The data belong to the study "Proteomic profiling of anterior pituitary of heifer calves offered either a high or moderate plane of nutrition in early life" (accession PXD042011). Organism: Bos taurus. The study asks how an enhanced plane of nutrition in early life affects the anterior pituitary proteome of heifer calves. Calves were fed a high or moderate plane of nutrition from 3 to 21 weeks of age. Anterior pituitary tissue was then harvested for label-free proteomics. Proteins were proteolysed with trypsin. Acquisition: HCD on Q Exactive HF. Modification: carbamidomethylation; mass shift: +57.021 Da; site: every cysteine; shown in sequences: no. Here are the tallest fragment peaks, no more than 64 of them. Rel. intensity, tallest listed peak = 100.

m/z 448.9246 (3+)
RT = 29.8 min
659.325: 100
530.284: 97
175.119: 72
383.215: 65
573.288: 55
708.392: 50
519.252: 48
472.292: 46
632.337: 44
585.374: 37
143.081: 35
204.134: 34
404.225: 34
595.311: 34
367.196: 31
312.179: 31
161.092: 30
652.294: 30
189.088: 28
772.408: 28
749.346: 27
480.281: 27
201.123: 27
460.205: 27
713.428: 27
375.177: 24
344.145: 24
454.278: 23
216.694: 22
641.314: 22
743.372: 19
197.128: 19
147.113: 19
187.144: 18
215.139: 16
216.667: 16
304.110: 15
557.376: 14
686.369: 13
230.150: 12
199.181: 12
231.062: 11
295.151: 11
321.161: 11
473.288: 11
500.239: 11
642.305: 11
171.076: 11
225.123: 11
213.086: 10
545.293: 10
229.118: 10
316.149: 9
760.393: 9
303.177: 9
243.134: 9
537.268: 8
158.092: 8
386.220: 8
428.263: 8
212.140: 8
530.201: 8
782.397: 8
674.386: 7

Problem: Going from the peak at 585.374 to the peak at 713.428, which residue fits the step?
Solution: Here the gap is 128.054, a match for glutamine (Q) with its residue mass of 128.059.

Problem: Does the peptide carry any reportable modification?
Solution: No, there is none to report.

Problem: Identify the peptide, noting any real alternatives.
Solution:
1. RLTTLQLDTQR, very high

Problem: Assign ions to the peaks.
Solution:
175.119,y1
519.252,y4
472.292,b4
632.337,y5
585.374,b5
404.225,y3
713.428,b6
454.278,b4-H2O
743.372,y6-NH3
557.376,a5
760.393,y6
303.177,y2
158.092,y1-NH3
Apparently also in the isolation window: TKDDIIEFAHR/3 at m/z 448.90, with b2 230.150, y2 312.179, y3 383.215, b4 460.205, y4 530.284, b5 573.288, y5 659.325, b6 686.369, y6 772.408